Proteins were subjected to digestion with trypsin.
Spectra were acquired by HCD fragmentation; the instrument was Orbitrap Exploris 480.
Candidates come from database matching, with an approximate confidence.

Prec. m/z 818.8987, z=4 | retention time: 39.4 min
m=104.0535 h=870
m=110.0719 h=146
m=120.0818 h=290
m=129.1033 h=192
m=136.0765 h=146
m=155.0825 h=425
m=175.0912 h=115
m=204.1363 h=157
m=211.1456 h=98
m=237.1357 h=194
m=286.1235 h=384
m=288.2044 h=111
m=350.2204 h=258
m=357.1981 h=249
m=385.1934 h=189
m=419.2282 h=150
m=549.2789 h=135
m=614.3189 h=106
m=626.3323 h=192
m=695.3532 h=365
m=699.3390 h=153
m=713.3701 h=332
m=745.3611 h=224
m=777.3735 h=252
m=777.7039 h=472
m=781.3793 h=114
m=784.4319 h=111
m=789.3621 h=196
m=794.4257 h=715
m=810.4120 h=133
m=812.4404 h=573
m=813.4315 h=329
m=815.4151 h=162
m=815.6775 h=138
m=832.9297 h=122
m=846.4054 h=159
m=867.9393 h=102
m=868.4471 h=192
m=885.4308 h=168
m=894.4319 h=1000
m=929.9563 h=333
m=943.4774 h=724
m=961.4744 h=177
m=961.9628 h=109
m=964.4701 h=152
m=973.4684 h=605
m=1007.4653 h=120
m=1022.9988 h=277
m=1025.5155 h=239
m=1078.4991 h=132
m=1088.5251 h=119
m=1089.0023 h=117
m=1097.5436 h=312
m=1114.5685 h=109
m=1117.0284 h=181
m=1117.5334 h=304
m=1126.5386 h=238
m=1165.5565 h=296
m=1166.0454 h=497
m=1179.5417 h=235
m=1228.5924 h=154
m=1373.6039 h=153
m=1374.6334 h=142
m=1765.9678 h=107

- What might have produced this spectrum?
    VHIFESVMPGMVSAPLGFGHTAFDYYSQGK 0.99

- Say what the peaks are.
  204.14: y2
419.23: y4
745.36: y6
1007.47: y8
1078.50: y9
1179.54: y10
1373.60: y12
789.36: y14 2+
894.43: y16 2+
929.96: y17 2+
973.47: y18 2+
1023.00: y19 2+
1088.53: y20 2+
1117.03: y21 2+
1165.56: y22 2+
777.37: y22 3+
237.14: b2
350.22: b3
626.33: b5
713.37: b6
812.44: b7
943.48: b8
1097.54: b10
549.28: b10 2+
1228.59: b11
129.10: y1-H2O
885.43: y16-H2O 2+
964.47: y18-H2O 2+
695.35: b6-H2O
794.43: b7-H2O
867.94: b17-H2O 2+
155.08: internal PG
211.15: internal PL
286.12: internal MPG
385.19: internal VMPG
104.05: immonium M
110.07: immonium H
120.08: immonium F
136.08: immonium Y
777.70: y22 3+ isotope
868.45: b17-H2O 2+ isotope
1117.53: y21 2+ isotope

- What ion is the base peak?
  m/z 894.4319 is assigned as y16 2+, that is, the last 16 residues (PLGFGHTAFDYYSQGK), charge 2+.

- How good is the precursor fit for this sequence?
  The calculated m/z comes out at 818.8940, for an error of +5.7 ppm.

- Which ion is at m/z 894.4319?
  That peak, m/z 894.4319, is y16 2+: the last 16 residues (PLGFGHTAFDYYSQGK), charge 2+.